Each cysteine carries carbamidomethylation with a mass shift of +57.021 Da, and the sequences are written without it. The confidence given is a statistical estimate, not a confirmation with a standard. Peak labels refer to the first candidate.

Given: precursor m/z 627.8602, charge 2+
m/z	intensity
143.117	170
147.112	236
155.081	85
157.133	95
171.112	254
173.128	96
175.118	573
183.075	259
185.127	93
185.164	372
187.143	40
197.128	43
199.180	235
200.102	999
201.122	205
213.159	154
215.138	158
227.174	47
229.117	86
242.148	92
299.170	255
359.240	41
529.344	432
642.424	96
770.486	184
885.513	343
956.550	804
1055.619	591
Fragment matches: {"y1": 175.118, "y3": 359.240, "y5": 529.344, "y6": 642.424, "y7": 770.486, "y8": 885.513, "y9": 956.550, "y10": 1055.619, "b2": 200.102, "b3": 299.170, "b2-NH3": 183.075, "VA-CO internal": 143.117, "LA-CO internal": 157.133, "VA internal": 171.112, "LA internal": 185.127, "QL internal": 242.148}
Shortlist: {"AQVADQLGLALR": "firm, 99%"}
Chemical formula: C54H95N17O17; Calculated mass: 1253.7092 Da; Mass error: -2.7 ppm; Share of listed intensity explained: 75%; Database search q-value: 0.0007; Measured neutral mass: 1253.706 Da

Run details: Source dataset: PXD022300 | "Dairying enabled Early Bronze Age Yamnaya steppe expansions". The sample: organism: Homo sapiens; material: dental calculus (ancient). The peptides come from proteins digested with trypsin. Spectrometer: Q Exactive HF.